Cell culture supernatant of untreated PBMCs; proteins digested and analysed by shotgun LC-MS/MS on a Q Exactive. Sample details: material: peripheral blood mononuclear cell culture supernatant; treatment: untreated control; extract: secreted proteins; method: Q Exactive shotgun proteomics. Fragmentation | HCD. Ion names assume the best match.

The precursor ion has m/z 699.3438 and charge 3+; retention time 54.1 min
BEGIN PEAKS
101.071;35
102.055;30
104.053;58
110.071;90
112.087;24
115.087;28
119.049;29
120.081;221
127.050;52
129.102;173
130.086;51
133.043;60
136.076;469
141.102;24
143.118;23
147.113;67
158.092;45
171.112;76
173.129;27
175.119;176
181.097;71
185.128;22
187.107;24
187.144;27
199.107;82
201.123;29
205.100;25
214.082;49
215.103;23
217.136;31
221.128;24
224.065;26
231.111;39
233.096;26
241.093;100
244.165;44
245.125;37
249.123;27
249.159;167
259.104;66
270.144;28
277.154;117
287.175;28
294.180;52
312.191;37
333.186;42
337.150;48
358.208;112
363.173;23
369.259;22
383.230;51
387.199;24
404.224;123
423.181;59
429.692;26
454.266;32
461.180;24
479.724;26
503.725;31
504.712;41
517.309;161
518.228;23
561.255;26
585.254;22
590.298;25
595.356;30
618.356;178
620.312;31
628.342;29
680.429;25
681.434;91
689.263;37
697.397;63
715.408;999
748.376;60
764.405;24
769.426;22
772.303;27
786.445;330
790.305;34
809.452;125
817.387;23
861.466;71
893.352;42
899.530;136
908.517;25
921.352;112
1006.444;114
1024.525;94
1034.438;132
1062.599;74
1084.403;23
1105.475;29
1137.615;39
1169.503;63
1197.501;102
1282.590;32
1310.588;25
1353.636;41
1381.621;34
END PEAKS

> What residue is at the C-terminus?
R, arginine.

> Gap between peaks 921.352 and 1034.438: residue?
The separation is 113.086, consistent with leucine or isoleucine (L/I) at residue mass 113.084.

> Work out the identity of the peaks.
y1 at 175.119, y3 at 333.186, y4 at 404.224, y5 at 517.309, y6 at 618.356, y7 at 715.408, y7(2+) at 358.208, y8 at 786.445, y9 at 899.530, y10 at 1062.599, b6 at 689.263, b8 at 921.352, b8(2+) at 461.180, b9 at 1034.438, b10 at 1197.501, b11 at 1310.588, b12 at 1381.621, y1-17 at 158.092, y2-17 at 245.125, y4-17 at 387.199, y7-18 at 697.397, y8-17 at 769.426, b7-18 at 772.303, a9 at 1006.444, a10 at 1169.503, a11 at 1282.590, internal-PT-28 at 171.112, internal-PT-18 at 181.097, internal-LA at 185.128, internal-PT at 199.107, internal-TM-28 at 205.100, internal-TM at 233.096, internal-IY-28 at 249.159, internal-APT at 270.144, internal-IY at 277.154, internal-PTL-18 at 294.180, internal-PTL at 312.191, internal-LAPT at 383.230, internal-PTLAA at 454.266, imm(E) at 102.055, imm(M) at 104.053, imm(R-17) at 112.087, imm(C(cam)) at 133.043, imm(Y) at 136.076

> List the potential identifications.
RGC[Carbamidomethyl]GEQ[Deamidated]TMIYLAPTLAASR (99%)

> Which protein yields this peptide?
Complement C4-A (C4A, P0C0L4), residues 1008 to 1026 (shared; other genes: 1).

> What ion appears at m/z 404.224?
The peak at m/z 404.224 is assigned to y4, which represents the last 4 residues (AASR), charge 1+.

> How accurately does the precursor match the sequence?
The theoretical value, m/z 699.3470, yields a relative error of -4.5 ppm.